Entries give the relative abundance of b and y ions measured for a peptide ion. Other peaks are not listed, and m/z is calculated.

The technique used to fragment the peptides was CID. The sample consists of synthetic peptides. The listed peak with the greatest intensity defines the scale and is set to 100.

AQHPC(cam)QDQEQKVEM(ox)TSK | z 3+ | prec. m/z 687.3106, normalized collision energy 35
(337.162,12.0) "b3"
(482.228,2.0) "y4"
(483.198,3.0) "b8^2+"
(547.720,1.0) "b9^2+"
(548.271,1.0) "y9^2+"
(594.245,5.0) "b5"
(611.271,5.0) "y5"
(612.300,13.0) "y10^2+"
(669.814,10.0) "y11^2+"
(675.796,30.0) "b11^2+"
(710.339,7.0) "y6"
(725.331,3.0) "b12^2+"
(733.843,1.0) "y12^2+"
(789.852,2.0) "b13^2+"
(813.859,6.0) "y13^2+"
(837.331,9.0) "b7"
(838.434,6.0) "y7"
(862.385,100.0) "y14^2+"
(863.370,28.0) "b14^2+"
(913.893,2.0) "b15^2+"
(930.914,27.0) "y15^2+"
(957.409,3.0) "b16^2+"
(965.389,1.0) "b8"
(966.492,5.0) "y8"
(1094.432,4.0) "b9"
(1095.535,3.0) "y9"
(1222.491,2.0) "b10"
(1223.594,2.0) "y10"

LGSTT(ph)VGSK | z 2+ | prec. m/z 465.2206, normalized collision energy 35
(147.113,7.0) "y1"
(171.113,46.0) "b2"
(234.145,10.0) "y2"
(258.145,22.0) "b3"
(291.166,74.0) "y3"
(336.652,2.0) "y6^2+"
(359.193,6.0) "b4"
(380.168,37.0) "y7^2+"
(390.235,58.0) "y4"
(408.679,11.0) "y8^2+"
(540.207,2.0) "b5"
(571.249,27.0) "y5"
(639.275,3.0) "b6"
(672.296,37.0) "y6"
(696.296,2.0) "b7"
(759.328,100.0) "y7"
(783.328,5.0) "b8"
(816.350,85.0) "y8"

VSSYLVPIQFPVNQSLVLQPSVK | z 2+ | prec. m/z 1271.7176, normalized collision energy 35
(430.266,18.5) "y4"
(550.287,9.9) "b5"
(558.325,4.9) "y5"
(649.356,17.3) "b6"
(671.409,8.6) "y6"
(770.477,4.9) "y7"
(778.446,2.5) "y14^2+"
(842.475,2.5) "y15^2+"
(859.492,2.5) "b8"
(883.561,2.5) "y8"
(947.543,62.9) "y17^2+"
(970.593,7.4) "y9"
(987.551,4.9) "b9"
(997.078,18.5) "y18^2+"
(1053.620,2.5) "y19^2+"
(1098.652,4.9) "y10"
(1134.619,12.3) "b10"
(1135.151,11.1) "y20^2+"
(1178.667,2.5) "y21^2+"
(1212.695,6.2) "y11"
(1311.763,1.2) "y12"
(1330.741,1.2) "b12"
(1408.816,61.7) "y13"
(1555.884,28.4) "y14"
(1572.842,1.2) "b14"
(1683.943,9.9) "y15"
(1772.958,2.5) "b16"
(1797.027,1.2) "y16"
(1872.027,3.7) "b17"
(1894.080,100.0) "y17"
(1985.111,3.7) "b18"
(1993.148,2.5) "y18"

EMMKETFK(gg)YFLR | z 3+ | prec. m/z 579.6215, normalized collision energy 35
(175.119,6.0) "y1"
(260.617,3.0) "b4^2+"
(261.090,3.0) "b2"
(288.203,18.0) "y2"
(299.671,3.0) "y4^2+"
(392.131,3.0) "b3"
(420.740,49.0) "y5^2+"
(435.271,54.0) "y3"
(494.274,31.0) "y6^2+"
(520.226,2.0) "b4"
(544.798,13.0) "y7^2+"
(570.265,11.0) "b8^2+"
(598.335,100.0) "y4"
(609.319,8.0) "y8^2+"
(649.268,2.0) "b5"
(651.797,3.0) "b9^2+"
(673.367,15.0) "y9^2+"
(725.331,3.0) "b10^2+"
(738.887,30.0) "y10^2+"
(750.316,4.0) "b6"
(781.873,6.0) "b11^2+"
(804.407,3.0) "y11^2+"
(840.473,14.0) "y5"
(897.384,6.0) "b7"

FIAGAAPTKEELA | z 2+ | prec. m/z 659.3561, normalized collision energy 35
(203.139,4.0) "y2"
(261.160,6.0) "b2"
(332.182,5.0) "y3"
(389.218,2.0) "b4"
(460.255,14.0) "b5"
(461.224,3.0) "y4"
(493.769,3.0) "b10^2+"
(529.280,6.0) "y11^2+"
(531.293,40.0) "b6"
(558.290,37.0) "b11^2+"
(585.822,4.0) "y12^2+"
(589.319,3.0) "y5"
(614.832,100.0) "b12^2+"
(628.345,4.0) "b7"
(690.367,1.0) "y6"
(729.393,4.0) "b8"
(787.420,55.0) "y7"
(857.488,3.0) "b9"
(858.457,25.0) "y8"
(929.494,4.0) "y9"
(986.515,14.0) "y10"
(1057.552,18.0) "y11"
(1115.573,48.0) "b11"

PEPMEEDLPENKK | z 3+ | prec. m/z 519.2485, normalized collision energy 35
(227.103,13.0) "b2"
(308.177,11.0) "y5^2+"
(324.155,1.0) "b3"
(364.719,20.0) "y6^2+"
(389.251,3.0) "y3"
(422.232,3.0) "y7^2+"
(455.196,5.0) "b4"
(486.753,8.0) "y8^2+"
(551.275,1.0) "y9^2+"
(584.238,4.0) "b5"
(615.346,21.0) "y5"
(616.795,9.0) "y10^2+"
(665.321,100.0) "y11^2+"
(705.316,3.0) "b12^2+"
(713.281,4.0) "b6"
(728.430,5.0) "y6"
(729.843,6.0) "y12^2+"
(828.308,12.0) "b7"
(843.457,1.0) "y7"
(941.392,3.0) "b8"